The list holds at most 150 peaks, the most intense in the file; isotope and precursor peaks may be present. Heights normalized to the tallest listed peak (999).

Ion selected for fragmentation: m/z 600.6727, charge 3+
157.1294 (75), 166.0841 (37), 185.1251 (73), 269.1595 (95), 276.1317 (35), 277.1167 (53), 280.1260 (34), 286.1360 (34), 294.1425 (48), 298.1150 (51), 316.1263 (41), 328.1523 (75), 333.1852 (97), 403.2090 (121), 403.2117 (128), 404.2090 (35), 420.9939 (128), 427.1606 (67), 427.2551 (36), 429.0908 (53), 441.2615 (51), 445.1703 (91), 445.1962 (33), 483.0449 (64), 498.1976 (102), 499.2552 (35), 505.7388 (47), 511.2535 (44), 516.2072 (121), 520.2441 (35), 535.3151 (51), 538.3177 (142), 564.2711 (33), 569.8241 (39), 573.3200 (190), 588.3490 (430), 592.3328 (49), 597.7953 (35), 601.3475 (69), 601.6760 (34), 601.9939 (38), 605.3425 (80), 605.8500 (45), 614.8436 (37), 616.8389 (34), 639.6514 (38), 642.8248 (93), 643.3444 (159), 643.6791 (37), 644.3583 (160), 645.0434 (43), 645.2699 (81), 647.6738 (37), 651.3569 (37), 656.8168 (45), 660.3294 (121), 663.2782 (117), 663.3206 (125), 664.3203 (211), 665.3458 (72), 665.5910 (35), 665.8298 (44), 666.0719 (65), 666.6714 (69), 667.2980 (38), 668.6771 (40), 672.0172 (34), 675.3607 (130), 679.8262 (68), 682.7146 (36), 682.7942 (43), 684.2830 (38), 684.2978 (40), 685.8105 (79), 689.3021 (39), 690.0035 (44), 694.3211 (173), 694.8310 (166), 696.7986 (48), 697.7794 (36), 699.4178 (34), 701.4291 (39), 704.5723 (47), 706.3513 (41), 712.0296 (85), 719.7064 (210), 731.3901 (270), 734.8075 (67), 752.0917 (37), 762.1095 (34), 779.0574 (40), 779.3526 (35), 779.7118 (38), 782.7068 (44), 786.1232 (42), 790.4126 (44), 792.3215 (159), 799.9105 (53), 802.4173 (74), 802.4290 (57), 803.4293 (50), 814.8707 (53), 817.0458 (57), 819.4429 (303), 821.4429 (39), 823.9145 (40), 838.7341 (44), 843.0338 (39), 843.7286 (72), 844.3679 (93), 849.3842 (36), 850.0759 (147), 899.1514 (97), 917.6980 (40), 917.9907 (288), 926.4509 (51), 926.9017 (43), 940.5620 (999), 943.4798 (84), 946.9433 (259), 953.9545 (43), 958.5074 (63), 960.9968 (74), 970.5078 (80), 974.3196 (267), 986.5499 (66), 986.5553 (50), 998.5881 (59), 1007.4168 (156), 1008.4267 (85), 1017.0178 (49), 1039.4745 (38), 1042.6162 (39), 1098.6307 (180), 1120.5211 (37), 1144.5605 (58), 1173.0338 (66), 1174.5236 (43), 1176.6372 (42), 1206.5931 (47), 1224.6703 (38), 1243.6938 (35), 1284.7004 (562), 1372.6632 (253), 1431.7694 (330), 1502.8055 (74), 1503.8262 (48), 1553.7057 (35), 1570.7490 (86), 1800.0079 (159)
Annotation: y3 at 403.21; y5 at 573.32; y6 at 644.36; y7 at 731.39; y8 at 802.43; y10 at 986.55; y13 at 1243.69; b11 at 998.59; parent at 1800.01; y8 isotope at 803.43
Ranked matches:
1. IASLTAASVALASAGIPMR	90%
PTMs: none
Calculated mass: 1798.9975 Da
Matched intensity: 9%
Backbone bonds with an ion: 7 of 18
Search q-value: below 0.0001
Taxon: Cuniculiplasma divulgatum
Measured neutral mass: 1798.996 Da
Residues whose order the peaks leave open: I1-A6, A7-V9, A10-L11, G15-I16, P17-R19

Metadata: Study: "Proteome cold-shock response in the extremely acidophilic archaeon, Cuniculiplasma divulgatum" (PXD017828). Biological source: Cuniculiplasma divulgatum. Sample details: strain: S5 (JCM 30642T); material: cells; medium: modified DSMZ medium 88. The digestion used trypsin.